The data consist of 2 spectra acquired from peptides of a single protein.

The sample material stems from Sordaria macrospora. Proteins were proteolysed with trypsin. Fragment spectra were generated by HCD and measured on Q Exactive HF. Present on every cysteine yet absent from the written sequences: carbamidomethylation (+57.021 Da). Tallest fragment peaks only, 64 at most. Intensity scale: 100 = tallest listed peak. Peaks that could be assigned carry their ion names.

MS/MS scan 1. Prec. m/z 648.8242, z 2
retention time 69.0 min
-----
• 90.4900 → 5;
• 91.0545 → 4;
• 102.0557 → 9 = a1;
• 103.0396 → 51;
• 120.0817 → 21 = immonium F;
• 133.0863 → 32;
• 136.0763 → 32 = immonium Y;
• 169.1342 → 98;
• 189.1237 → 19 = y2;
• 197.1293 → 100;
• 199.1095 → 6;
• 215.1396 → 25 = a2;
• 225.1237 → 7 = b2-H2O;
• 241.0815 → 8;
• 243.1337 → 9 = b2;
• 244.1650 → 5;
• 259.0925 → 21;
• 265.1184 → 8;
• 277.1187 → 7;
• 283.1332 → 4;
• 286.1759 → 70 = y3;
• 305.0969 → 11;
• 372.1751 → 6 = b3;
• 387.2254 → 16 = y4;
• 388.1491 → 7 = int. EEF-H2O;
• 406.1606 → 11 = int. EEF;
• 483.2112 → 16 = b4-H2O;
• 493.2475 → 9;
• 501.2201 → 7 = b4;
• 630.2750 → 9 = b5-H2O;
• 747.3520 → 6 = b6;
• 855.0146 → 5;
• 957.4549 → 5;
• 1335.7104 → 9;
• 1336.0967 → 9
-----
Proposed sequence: ELEEFVYTPVA, 99%

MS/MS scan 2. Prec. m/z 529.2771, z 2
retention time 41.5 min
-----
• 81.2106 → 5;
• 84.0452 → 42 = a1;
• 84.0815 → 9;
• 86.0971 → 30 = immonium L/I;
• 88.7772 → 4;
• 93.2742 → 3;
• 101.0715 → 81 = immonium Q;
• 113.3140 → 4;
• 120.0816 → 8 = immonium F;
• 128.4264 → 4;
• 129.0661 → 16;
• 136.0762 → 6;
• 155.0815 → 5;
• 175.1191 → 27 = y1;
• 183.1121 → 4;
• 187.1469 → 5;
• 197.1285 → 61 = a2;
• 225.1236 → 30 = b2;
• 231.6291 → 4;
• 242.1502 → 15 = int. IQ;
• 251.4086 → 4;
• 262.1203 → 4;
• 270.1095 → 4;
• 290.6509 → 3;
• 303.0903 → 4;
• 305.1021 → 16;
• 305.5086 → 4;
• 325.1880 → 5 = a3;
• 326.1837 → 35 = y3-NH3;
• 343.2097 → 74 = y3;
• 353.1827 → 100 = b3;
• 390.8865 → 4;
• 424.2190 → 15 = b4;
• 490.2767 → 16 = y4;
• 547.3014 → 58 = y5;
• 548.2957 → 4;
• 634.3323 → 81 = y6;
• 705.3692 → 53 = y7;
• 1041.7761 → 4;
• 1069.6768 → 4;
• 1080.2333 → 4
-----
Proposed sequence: [Gln->pyro-Glu]-QIQASGFPAR, 99%

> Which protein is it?
guanylate kinase (SMACR_01050, A0A8S8ZW15).

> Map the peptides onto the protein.
QIQASGFPAR (133-142), ELEEFVYTPVA (203-213).

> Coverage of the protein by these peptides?
Covered residues: 21/213 (10%).